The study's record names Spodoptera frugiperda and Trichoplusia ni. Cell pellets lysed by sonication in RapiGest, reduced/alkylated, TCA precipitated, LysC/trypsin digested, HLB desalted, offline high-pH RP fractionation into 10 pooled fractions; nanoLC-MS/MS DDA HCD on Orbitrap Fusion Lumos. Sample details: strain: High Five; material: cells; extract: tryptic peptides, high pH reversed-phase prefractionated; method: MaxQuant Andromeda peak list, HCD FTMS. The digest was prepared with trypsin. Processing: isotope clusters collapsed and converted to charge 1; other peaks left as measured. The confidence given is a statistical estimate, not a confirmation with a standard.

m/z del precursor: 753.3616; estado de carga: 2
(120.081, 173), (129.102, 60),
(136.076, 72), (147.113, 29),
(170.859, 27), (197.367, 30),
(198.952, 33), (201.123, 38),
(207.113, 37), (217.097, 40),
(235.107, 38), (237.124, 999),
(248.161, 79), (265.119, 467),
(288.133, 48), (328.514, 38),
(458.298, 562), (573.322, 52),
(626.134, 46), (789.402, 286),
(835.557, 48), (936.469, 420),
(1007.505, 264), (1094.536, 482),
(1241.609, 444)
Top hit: TYFSAFSEDPITK
Probability correct: 0.99
Formula: C70H100N14O23
Explained intensity: 94%
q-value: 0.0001
Fragment ions:
imm. F 120.081
y1-H2O 129.102
imm. Y 136.076
y1 147.113
internal FS-CO 207.113
internal FS-H2O 217.097
internal FS 235.107
a2 237.124
y2 248.161
b2 265.119
y4 458.298
y5 573.322
y7 789.402
y8 936.469
y9 1007.505
y10 1094.536
y11 1241.609